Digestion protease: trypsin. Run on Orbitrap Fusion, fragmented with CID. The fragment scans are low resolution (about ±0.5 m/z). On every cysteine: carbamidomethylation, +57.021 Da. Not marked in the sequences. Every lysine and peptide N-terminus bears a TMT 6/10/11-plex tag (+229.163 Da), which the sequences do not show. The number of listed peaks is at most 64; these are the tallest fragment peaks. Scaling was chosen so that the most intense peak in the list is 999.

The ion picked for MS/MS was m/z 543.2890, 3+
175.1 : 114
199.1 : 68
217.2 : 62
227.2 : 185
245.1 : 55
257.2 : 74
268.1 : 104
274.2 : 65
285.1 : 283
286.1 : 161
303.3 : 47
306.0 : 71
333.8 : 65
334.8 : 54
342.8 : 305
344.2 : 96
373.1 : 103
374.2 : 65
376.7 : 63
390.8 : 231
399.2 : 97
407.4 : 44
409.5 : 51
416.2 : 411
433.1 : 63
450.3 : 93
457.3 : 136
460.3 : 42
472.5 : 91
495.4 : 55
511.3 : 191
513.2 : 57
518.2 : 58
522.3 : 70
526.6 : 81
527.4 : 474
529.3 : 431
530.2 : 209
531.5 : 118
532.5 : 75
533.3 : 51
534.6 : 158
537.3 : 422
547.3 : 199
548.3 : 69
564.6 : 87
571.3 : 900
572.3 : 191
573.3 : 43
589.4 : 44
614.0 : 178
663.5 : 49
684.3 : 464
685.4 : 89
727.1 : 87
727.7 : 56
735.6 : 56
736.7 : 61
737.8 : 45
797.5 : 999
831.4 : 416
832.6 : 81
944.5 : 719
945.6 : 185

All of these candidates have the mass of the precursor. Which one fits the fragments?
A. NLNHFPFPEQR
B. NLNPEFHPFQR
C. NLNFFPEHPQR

B, namely NLNPEFHPFQR. In terms of matched b and y ions, the counts are 9 for A, 18 for B and 10 for C.

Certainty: almost certain
Ion assignments: y1 at 175.1, y4^2 at 274.2, y2-H2O at 285.1, y2 at 303.3, y5^2 at 342.8, b1 at 344.2, b5^2 at 399.2, y6^2 at 416.2, y3 at 450.3, b2 at 457.3, y8^2 or y4-H2O at 529.3, parent-H2O^3 at 537.3, y4 at 547.3, y4 iso1 at 548.3, b3 at 571.3, b3 iso1 at 572.3, b9^2 at 663.5, y5 at 684.3, y5 iso1 at 685.4, b5 at 797.5, y6 at 831.4, y6 iso1 at 832.6, b6 at 944.5, b6 iso1 at 945.6